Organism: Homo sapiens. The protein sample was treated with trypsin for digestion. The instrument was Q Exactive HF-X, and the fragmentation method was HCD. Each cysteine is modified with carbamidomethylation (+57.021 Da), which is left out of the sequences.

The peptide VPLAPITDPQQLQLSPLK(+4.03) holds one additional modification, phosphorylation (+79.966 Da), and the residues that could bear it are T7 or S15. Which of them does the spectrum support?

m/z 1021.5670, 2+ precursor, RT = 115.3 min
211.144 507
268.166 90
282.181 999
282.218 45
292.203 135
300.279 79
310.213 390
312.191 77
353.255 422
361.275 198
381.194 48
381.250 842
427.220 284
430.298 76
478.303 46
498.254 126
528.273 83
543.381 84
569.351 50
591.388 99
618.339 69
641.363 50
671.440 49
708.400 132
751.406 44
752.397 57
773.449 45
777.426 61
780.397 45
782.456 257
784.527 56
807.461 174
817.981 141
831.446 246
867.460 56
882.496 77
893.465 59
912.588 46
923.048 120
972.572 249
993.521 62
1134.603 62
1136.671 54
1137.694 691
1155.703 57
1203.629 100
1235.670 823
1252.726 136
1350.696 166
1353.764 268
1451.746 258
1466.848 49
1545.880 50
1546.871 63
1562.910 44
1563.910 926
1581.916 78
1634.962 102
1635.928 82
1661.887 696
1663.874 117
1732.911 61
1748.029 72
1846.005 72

The site turns out to be S15: VPLAPITDPQQLQLS(+79.97)PLK(+4.03). The signal assigned to b8 at 807.461, y10 at 1235.670 and y11 at 1350.696 is compatible with S15 and not with T7.

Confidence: 99%
Annotated peaks:
mz,ion
361.28,y3
528.27,y4
641.36,y5
882.50,y7
1235.67,y10
618.34,y10^2
1350.70,y11
1451.75,y12
1661.89,y14
831.45,y14^2
1732.91,y15
1846.01,y16
310.21,b3
381.25,b4
478.30,b5
591.39,b6
807.46,b8
430.30,y4-H3PO4
543.38,y5-H3PO4
671.44,y6-H3PO4
751.41,y6-H2O
752.40,y6-NH3
784.53,y7-H3PO4
912.59,y8-H3PO4
1137.69,y10-H3PO4
569.35,y10-H3PO4^2
1252.73,y11-H3PO4
1353.76,y12-H3PO4
1466.85,y13-H3PO4
1563.91,y14-H3PO4
782.46,y14-H3PO4^2
817.98,y15-H3PO4^2
1748.03,y16-H3PO4
923.05,y17-H3PO4^2
292.20,b3-H2O
282.22,a3
353.26,a4
972.57,prec-H3PO4^2
211.14,int(PL)
282.18,int(PLA)
312.19,int(PIT)
427.22,int(PITD)
708.40,int(PQQLQL)